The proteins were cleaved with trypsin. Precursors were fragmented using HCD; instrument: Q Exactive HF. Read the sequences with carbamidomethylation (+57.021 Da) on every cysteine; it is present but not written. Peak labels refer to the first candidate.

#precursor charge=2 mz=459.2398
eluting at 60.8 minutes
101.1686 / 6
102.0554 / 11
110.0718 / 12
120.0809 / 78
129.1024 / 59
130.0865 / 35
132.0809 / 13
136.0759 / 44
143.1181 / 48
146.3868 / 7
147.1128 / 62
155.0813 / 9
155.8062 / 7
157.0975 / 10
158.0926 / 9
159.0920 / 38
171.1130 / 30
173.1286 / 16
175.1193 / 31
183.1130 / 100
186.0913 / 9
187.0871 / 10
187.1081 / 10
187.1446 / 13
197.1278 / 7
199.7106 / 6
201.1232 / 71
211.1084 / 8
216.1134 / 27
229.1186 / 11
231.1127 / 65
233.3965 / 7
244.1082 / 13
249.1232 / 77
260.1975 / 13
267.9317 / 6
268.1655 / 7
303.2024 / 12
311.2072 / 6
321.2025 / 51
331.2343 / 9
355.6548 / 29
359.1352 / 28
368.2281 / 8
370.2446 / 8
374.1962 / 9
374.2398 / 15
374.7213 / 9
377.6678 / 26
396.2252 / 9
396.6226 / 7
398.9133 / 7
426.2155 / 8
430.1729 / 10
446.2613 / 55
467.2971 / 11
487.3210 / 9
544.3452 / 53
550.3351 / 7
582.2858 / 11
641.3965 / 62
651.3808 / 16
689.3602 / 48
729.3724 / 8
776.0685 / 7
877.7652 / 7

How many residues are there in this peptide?
8 amino acid residues.

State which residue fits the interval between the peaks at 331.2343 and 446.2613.
The gap is 115.0270, which matches aspartate (D), residue mass 115.0269.

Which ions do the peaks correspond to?
| m/z | ion |
|---|---|
| 147.1128 | y1 +K |
| 260.1975 | y2 +L |
| 331.2343 | y3 +A |
| 446.2613 | y4 +D |
| 689.3602 | y6 +GW |
| 229.1186 | b2 +EV |
| 129.1024 | y1-H2O |
| 130.0865 | y1-NH3 |
| 211.1084 | b2-H2O |
| 102.0554 | a1 |
| 201.1232 | a2 |
| 359.1352 | internal GWD |
| 430.1729 | internal GWDA |
| 159.0920 | Imm-W |

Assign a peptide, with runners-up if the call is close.
EVGWDALK
Certainty: 0.99

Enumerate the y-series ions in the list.
y1, y2, y3, y4 and y6.

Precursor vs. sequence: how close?
The m/z should be 459.2400 in theory, so the error is -0.4 ppm.

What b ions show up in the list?
b2.